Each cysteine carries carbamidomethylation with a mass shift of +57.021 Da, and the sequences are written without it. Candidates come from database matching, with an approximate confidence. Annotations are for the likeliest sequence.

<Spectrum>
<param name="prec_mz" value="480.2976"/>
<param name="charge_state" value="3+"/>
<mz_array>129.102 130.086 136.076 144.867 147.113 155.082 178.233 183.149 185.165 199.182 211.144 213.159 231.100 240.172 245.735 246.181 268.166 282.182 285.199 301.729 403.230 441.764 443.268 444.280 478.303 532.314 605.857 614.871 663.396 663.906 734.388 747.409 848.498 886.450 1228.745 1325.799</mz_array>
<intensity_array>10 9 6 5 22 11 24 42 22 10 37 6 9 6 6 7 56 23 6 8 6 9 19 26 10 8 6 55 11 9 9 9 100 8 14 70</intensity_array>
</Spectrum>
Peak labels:
147.11	y1 +K
246.18	y2 +V
444.28	y4 +PT
848.50	y8
1228.75	y12
614.87	y12++
1325.80	y13 +P
663.40	y13++
211.14	b2 +LP
478.30	b5 +PGI
441.76	b9++
129.10	y1-H2O
130.09	y1-NH3
183.15	a2
155.08	internal PG
268.17	internal PGI
Candidates, best first:
- LPPGILPHGLPTVK [99%]
Modifications: none | Formula: C69H115N17O16 | Theoretical neutral mass: 1437.8708 Da | Intensity explained: 70% | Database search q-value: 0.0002

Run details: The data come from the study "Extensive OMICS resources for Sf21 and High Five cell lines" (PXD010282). Organisms in this study: Spodoptera frugiperda and Trichoplusia ni. Experimental condition: strain: High Five; material: cells; extract: tryptic peptides, high pH reversed-phase prefractionated; method: MaxQuant Andromeda peak list, HCD FTMS. The peptides result from digestion with trypsin. Processing: isotope clusters collapsed and converted to charge 1; other peaks left as measured.